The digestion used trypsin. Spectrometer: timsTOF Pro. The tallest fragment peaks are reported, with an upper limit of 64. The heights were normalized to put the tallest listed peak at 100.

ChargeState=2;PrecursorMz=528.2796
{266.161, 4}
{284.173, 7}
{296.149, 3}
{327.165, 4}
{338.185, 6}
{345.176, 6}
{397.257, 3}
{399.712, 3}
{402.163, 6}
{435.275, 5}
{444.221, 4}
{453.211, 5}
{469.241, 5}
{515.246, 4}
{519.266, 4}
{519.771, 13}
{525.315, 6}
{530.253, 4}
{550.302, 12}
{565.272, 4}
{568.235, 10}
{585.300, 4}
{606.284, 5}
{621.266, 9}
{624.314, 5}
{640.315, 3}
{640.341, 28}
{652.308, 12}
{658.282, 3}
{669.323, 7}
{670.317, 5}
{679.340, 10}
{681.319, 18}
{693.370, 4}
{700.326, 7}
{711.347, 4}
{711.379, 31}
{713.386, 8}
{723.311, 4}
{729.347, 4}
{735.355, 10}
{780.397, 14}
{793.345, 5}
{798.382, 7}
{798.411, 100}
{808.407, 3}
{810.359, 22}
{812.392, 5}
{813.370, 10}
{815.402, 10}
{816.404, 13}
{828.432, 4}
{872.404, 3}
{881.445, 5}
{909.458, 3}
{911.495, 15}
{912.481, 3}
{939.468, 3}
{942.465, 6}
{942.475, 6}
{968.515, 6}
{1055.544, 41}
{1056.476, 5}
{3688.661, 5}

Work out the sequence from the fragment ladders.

Precursor at m/z 528.2796 and 2+, hence neutral mass 1054.545 Da.

y series, C-terminal end first, starting from the mass of water plus a proton (19.018):
y2 284.173: +265.155 = possibly H + K
y3 397.257: +113.084 = L/I
y4 525.315: +128.058 = Q
y5 640.341: +115.026 = D
y6 711.379: +71.038 = A
y7 798.411: +87.032 = S
y8 911.495: +113.084 = L/I
y9 968.515: +57.020 = G
Step from the last y ion to MH+: 87.04 = S

So far the sequence reads SGLSADQL<gap 265.155>, with masses in place of the unread parts. Any L could be I.

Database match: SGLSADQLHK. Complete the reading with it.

HK weighs 265.154, for the gap of 265.155.
The peptide's calculated mass is 1054.541 Da.

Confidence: confident, 99%
Identified fragments:
266.16 y2-H2O
284.17 y2
327.17 b4-H2O
345.18 b4
397.26 y3
399.71 y7^2
402.16 internal SADQ
519.77 parent-NH3^2
525.32 y4
640.34 y5
693.37 y6-H2O
711.38 y6
780.40 y7-H2O
798.41 y7
911.50 y8
968.52 y9
1055.54 parent
Looks chimeric with: DKELDDYR, 2+, precursor 527.25. Ions: y2 338.19, y3 453.21, y4 568.24, y5 681.32, y6 810.36